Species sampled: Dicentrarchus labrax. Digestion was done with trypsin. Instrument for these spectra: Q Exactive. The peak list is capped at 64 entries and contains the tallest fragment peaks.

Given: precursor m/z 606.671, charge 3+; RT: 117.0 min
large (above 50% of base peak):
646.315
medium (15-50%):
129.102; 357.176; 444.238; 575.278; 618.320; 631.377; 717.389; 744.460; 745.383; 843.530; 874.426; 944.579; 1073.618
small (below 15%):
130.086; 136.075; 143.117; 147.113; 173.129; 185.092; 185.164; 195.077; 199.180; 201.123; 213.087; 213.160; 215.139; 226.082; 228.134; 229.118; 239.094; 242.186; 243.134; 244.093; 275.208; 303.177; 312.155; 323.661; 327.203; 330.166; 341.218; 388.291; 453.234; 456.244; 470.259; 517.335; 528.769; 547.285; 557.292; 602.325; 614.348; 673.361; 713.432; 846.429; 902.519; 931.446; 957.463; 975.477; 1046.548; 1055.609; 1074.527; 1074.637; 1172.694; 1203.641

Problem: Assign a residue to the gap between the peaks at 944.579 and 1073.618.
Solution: A residue mass of 129.043, that of glutamate (E), matches the observed gap of 129.039.

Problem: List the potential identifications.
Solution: RGVMMAVETVINELKK
Confidence: very strong, 99%
Other possibilities: none in contention

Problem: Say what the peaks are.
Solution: 129.102: y_1-H2O, 130.086: y_1-NH3, 147.113: y_1, 173.129: internal-TV-CO, 185.164: internal-VI-CO, 201.123: internal-TV, 213.160: internal-VI, 215.139: internal-EL-CO, 226.082: internal-NE-H2O, 228.134: internal-IN, 229.118: internal-VE, 242.186: internal-LK, 243.134: internal-EL, 244.093: internal-NE, 275.208: y_2, 312.155: internal-VET-H2O, 323.661: b_6++, 327.203: internal-VIN, 330.166: internal-VET, 357.176: internal-INE, 388.291: y_3, 444.238: b_4, 456.244: internal-VINE, 470.259: internal-INEL, 517.335: y_4, 528.769: b_10-H2O++, 547.285: a_5, 575.278: b_5, 614.348: y_5-NH3, 618.320: a_6, 631.377: y_5, 646.315: b_6, 717.389: a_7, 744.460: y_6, 745.383: b_7, 843.530: y_7, 846.429: a_8, 874.426: b_8, 944.579: y_8, 957.463: b_9-H2O, 975.477: b_9, 1055.609: y_9-H2O, 1073.618: y_9, 1172.694: y_10

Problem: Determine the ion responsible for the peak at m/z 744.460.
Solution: m/z 744.460 represents y_6, namely the last 6 residues (INELKK), charge 1+.

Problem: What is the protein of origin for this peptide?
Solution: 60 kDa heat shock protein, mitochondrial (hspd1, A0A8P4KN40), residues 142 to 157.

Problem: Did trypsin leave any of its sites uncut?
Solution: 2, on the C-terminal side of R1 and K15.